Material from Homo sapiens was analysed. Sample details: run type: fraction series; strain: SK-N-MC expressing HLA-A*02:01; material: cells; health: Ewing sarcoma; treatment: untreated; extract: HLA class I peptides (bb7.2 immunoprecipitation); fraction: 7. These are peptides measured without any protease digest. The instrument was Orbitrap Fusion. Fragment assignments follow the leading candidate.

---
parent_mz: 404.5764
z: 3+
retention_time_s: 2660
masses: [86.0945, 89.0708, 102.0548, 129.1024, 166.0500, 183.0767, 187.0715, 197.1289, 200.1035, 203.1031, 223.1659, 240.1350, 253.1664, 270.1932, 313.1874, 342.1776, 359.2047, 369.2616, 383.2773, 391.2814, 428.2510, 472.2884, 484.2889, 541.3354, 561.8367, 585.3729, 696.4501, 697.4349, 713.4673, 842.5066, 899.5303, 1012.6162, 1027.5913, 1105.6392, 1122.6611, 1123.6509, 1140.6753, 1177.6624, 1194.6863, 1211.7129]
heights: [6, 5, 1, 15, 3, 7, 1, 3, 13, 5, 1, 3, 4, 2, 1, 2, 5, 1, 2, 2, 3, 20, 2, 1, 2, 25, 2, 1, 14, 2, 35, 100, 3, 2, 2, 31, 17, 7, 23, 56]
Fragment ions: 203.10 (y2), 359.20 (y3), 472.29 (y4), 585.37 (y5), 713.47 (y6), 842.51 (y7), 899.53 (y8), 1012.62 (y9), 1140.68 (y10), 200.10 (b2), 313.19 (b3), 342.18 (y3-NH3), 1122.66 (y10-H2O), 1123.65 (y10-NH3), 561.84 (y10-H2O++), 183.08 (b2-NH3), 1211.71 (parent), 187.07 (int GE), 270.19 (int LR), 383.28 (int LLR), 428.25 (int LGEK), 86.09 (imm(L/I)), 102.05 (imm(E))
Proposed sequence: AQLGEKLLRPS
Match probability: 0.99
Modified residues: none
Mass error: +3.3 ppm
Explained intensity: 81%
Backbone bonds with an ion: 9 of 10
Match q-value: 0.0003
Organism: Homo sapiens